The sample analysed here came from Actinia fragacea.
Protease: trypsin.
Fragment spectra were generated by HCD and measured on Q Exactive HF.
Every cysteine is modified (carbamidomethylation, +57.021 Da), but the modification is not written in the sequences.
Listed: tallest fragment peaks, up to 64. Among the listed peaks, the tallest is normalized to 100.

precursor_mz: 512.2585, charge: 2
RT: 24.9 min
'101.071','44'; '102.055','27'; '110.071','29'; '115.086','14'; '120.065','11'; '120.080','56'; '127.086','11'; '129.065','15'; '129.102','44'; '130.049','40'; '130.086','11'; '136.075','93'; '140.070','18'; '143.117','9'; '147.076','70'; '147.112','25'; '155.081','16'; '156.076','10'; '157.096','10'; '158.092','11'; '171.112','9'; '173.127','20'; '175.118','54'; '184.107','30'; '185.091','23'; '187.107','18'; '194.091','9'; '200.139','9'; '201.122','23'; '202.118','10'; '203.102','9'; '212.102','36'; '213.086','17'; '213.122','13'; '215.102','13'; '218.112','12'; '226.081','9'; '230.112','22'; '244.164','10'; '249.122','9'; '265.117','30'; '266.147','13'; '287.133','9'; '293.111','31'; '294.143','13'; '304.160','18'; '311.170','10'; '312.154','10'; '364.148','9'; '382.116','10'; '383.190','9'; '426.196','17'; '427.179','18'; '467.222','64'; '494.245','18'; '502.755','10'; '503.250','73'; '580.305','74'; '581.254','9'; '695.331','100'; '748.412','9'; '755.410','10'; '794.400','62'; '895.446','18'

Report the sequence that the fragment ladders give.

Neutral mass 1022.502 Da (precursor m/z 512.2585, 2+).

y ladder, read from the C-terminal end, beginning with water plus a proton (19.018):
y1 175.118: +156.100 = R
y2 304.160: +129.042 = E
y3 467.222: +163.062 = Y
y4 580.305: +113.083 = L/I
y5 695.331: +115.026 = D
y6 794.400: +99.069 = V
y7 895.446: +101.046 = T
Beyond the last y ion, up to the whole peptide (MH+): 128.06 = Q

So the match is QTVDLYER, and its mass works out to 1022.503 Da. Telling L from I takes more than these masses.

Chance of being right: 0.99
Peaks accounted for: 175.118 (y1) | 304.160 (y2) | 467.222 (y3) | 580.305 (y4) | 695.331 (y5) | 794.400 (y6) | 895.446 (y7) | 230.112 (b2) | 158.092 (y1-NH3) | 287.133 (y2-NH3) | 212.102 (b2-H2O) | 213.086 (b2-NH3) | 311.170 (b3-H2O) | 312.154 (b3-NH3) | 426.196 (b4-H2O) | 427.179 (b4-NH3) | 101.071 (a1) | 202.118 (a2) | 503.250 (precursor-H2O++) | 173.127 (int TV-CO) | 187.107 (int VD-CO) | 201.122 (int TV) | 215.102 (int VD) | 265.117 (int YE-CO) | 293.111 (int YE) | 102.055 (imm. E) | 136.075 (imm. Y)